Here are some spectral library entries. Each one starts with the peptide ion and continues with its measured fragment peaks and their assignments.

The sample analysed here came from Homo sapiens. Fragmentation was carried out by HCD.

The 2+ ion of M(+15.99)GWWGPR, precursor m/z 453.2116
110.072	2	?
113.072	2	?
120.082	10	?
129.103	6	?
130.066	8	?
136.077	7	?
141.067	4	b2-CH4SO+
147.114	4	?
158.094	5	y1-NH3+
159.093	40	imm W
175.088	6	?
175.121	18	y1+
177.071	10	a2+
185.166	9	?
200.141	8	?
205.066	12	b2+
207.115	2	?
213.162	3	?
233.167	6	?
254.094	15	?
255.147	9	y2-NH3+
272.174	20	y2+
282.089	6	?
299.119	2	?
299.153	8	?
305.993	28	?
310.179	2	?
312.168	7	y3-NH3+
327.147	14	b3-CH4SO+
329.196	71	y3+
337.025	11	?
338.884	6	?
342.668	2	y5-NH3++
350.174	16	?
356.893	7	?
374.906	10	?
384.687	5	?
391.146	26	b3+
391.234	6	?
394.944	2	?
411.700	4	?
421.212	37	prec-CH4SO++
428.266	15	?
433.713	2	?
434.213	4	?
444.698	15	prec-NH3++
454.978	10	?
464.265	2	?
498.249	4	y4-NH3+
515.277	100	y4+
541.349	9	?
551.298	2	?
567.322	6	?
643.293	4	?
669.233	4	?
680.402	7	?
684.335	2	y5-NH3+
692.403	9	?
699.344	4	?
701.357	21	y5+
717.345	4	?
758.378	27	y6+
768.363	39	?
774.373	11	?
Chance of being right: 99%

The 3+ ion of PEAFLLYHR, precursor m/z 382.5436
110.072	9	imm H
120.081	22	imm F
129.103	2	?
136.076	28	imm Y
155.082	2	?
156.593	6	y2++
158.093	3	y1-NH3+
173.093	4	int(EA-CO)
173.129	4	?
175.120	38	y1+
183.077	2	int(EA-H2O)
191.119	9	int(AF-CO)
199.109	17	a2+
199.181	2	?
201.088	7	int(EA)
219.114	9	int(AF)
227.104	24	b2+
232.141	3	?
233.166	5	int(FL-CO)
238.125	8	y3++
244.166	3	?
245.130	2	?
249.161	2	?
252.147	4	?
261.162	3	int(FL)
273.135	2	int(YH-CO)
277.141	3	?
284.103	2	?
294.169	4	y2-H2O+
295.150	6	y2-NH3+
298.141	43	b3+
301.131	10	int(YH)
312.179	38	y2+
330.146	3	int(EAF-H2O)
332.198	5	int(AFL)
345.226	8	?
348.157	6	int(EAF)
351.210	4	y5++
375.103	3	?
411.225	2	?
414.214	2	int(LYH)
415.228	2	?
417.215	21	a4+
424.746	3	y6++
440.205	3	?
441.252	2	?
443.231	3	?
445.210	32	b4+
458.217	6	y3-NH3+
460.264	2	y7++
472.232	2	?
475.243	100	y3+
489.257	2	?
515.780	2	y8-H2O++
530.300	18	a5+
540.289	2	b5-H2O+
558.295	14	b5+
564.354	5	?
571.301	2	y4-NH3+
588.328	53	y4+
643.382	4	?
691.324	4	?
701.412	21	y5+
848.482	7	y6+
Chance of being right: 99%

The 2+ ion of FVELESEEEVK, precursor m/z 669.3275
102.055	11	imm E
110.071	9	?
120.081	81	imm F
129.102	11	y1-H2O+
130.086	7	y1-NH3+
136.076	26	?
147.113	12	y1+
169.133	4	?
173.128	4	?
197.129	9	?
201.123	9	int(VE-CO)
207.112	2	?
215.139	14	int(EL-CO)
217.082	4	int(ES)
217.137	4	?
219.149	100	a2+
225.123	4	int(EL-H2O)
228.169	2	y2-H2O+
229.118	10	int(VE)
235.107	2	?
241.081	2	int(EE-H2O)
243.133	7	int(EL)
246.181	8	y2+
247.144	36	b2+
259.092	3	int(EE)
317.190	4	?
346.125	4	int(ESE)
348.191	3	a3+
354.166	4	int(ELE-H2O)
357.212	4	y3-H2O+
372.176	2	int(ELE)
375.223	5	y3+
376.186	17	b3+
423.187	2	?
457.153	2	?
475.165	4	int(ESEE)
504.265	7	y4+
594.273	4	?
604.208	2	?
615.292	2	y5-H2O+
633.306	3	y5+
653.242	5	?
717.287	3	?
720.340	26	y6+
744.850	2	?
760.433	4	?
795.368	4	?
824.420	4	?
827.369	4	?
828.351	3	?
831.371	5	y7-H2O+
844.374	2	?
846.331	2	?
849.384	24	y7+
850.376	9	?
865.390	4	?
914.399	2	?
945.403	2	?
962.469	28	y8+
1073.508	8	?
1074.488	8	y9-NH3+
1081.502	2	?
1091.509	58	y9+
1190.560	6	?
Chance of being right: 99%